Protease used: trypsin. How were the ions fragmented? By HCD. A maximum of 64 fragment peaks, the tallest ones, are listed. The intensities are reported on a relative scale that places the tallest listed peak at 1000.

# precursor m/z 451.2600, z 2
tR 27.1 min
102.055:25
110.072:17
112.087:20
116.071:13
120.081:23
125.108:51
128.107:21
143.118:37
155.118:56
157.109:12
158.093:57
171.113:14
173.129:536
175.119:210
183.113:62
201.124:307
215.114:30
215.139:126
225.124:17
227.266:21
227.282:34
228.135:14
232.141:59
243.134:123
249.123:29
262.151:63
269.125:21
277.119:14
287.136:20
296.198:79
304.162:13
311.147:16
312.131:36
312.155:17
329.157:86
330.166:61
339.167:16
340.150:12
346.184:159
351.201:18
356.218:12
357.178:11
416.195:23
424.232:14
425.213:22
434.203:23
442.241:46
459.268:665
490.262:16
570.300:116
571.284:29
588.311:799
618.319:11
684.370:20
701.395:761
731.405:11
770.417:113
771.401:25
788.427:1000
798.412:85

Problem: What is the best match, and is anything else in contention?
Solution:
  LSLELNGR 99%

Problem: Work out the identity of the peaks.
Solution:
- 102.06: imm E
- 112.09: imm R-NH3
- 157.11: y1-H2O
- 158.09: y1-NH3
- 173.13: a2
- 175.12: y1
- 183.11: b2-H2O
- 201.12: b2
- 215.11: y2-NH3
- 215.14: int(LE-CO)
- 225.12: int(LE-H2O)
- 228.14: int(LN)
- 232.14: y2
- 243.13: int(LE)
- 296.20: b3-H2O
- 312.16: int(SLE-H2O)
- 329.16: y3-NH3
- 330.17: int(SLE)
- 339.17: int(ELN-H2O)
- 346.18: y3
- 351.20: y6++
- 356.22: int(LEL)
- 357.18: int(ELN)
- 442.24: y4-NH3
- 459.27: y4
- 570.30: y5-H2O
- 571.28: y5-NH3
- 588.31: y5
- 684.37: y6-NH3
- 701.40: y6
- 770.42: y7-H2O
- 771.40: y7-NH3
- 788.43: y7